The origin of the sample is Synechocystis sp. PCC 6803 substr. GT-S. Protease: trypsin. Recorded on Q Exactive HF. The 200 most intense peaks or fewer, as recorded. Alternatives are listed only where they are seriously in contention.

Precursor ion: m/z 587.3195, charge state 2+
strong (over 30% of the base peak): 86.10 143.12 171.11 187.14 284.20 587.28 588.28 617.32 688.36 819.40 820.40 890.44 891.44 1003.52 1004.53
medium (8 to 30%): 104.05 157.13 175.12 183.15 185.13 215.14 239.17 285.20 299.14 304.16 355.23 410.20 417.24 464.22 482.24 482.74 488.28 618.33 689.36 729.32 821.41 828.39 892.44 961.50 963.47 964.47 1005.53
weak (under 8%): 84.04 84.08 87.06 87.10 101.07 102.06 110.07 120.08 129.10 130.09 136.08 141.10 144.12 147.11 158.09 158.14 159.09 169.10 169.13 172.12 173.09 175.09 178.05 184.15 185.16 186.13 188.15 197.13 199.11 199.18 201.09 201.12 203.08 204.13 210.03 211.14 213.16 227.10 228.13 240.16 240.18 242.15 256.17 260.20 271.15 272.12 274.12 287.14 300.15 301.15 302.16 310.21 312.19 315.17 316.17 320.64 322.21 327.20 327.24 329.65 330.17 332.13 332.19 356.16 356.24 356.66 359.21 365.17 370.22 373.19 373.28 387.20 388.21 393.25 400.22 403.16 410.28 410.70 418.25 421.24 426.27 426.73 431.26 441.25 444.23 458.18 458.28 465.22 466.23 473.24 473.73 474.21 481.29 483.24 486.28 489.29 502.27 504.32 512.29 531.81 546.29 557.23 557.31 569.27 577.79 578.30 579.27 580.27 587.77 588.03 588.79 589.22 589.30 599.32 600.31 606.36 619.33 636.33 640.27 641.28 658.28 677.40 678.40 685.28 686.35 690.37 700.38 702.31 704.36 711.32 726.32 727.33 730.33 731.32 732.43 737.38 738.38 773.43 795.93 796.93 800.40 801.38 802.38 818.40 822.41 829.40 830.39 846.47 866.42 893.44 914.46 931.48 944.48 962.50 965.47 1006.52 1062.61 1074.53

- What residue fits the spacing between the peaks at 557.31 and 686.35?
  The peaks are 129.04 apart, matching glutamate (E) with residue mass 129.04.

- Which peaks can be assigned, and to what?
  175.12 y1, 304.16 y2, 417.24 y3, 488.28 y4, 617.32 y5, 688.36 y6, 819.40 y7, 410.20 y7²⁺, 890.44 y8, 1003.52 y9, 502.27 y9²⁺, 171.11 b2, 284.20 b3, 355.23 b4, 486.28 b5, 557.31 b6, 686.35 b7, 158.09 y1-NH3, 287.14 y2-NH3, 400.22 y3-NH3, 599.32 y5-H2O, 801.38 y7-H2O, 143.12 a2, 327.24 a4, 157.13 int(LA-CO), 173.09 int(AE-CO), 175.09 int(AM-CO), 185.13 int(LA), 185.16 int(VL-CO), 201.09 int(AE), 203.08 int(AM), 213.16 int(VL), 272.12 int(AEA), 274.12 int(AMA), 316.17 int(LAM), 332.13 int(MAE), 387.20 int(LAMA), 403.16 int(AMAE), 84.04 imm(E-H2O), 86.10 imm(L/I), 102.06 imm(E), 104.05 imm(M), 87.10 imm(L/I) 13C, 144.12 a2 13C, 158.14 int(LA-CO) 13C, 172.12 b2 13C, 186.13 int(LA) 13C, 285.20 b3 13C, 356.24 b4 13C, 388.21 int(LAMA) 13C, 410.70 y7²⁺ 13C, 418.25 y3 13C, 489.29 y4 13C, 618.33 y5 13C, 619.33 y5 13C2, 689.36 y6 13C, 690.37 y6 13C2, 820.40 y7 13C, 821.41 y7 13C2, 822.41 y7 13C3, 891.44 y8 13C, 892.44 y8 13C2, 893.44 y8 13C3, 1004.53 y9 13C, 1005.53 y9 13C2

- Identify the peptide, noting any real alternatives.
  AVLAMAEALER
Match probability: 99%

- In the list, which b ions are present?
  b2, b3, b4, b5, b6 and b7.

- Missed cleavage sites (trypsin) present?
  Missed sites: 0.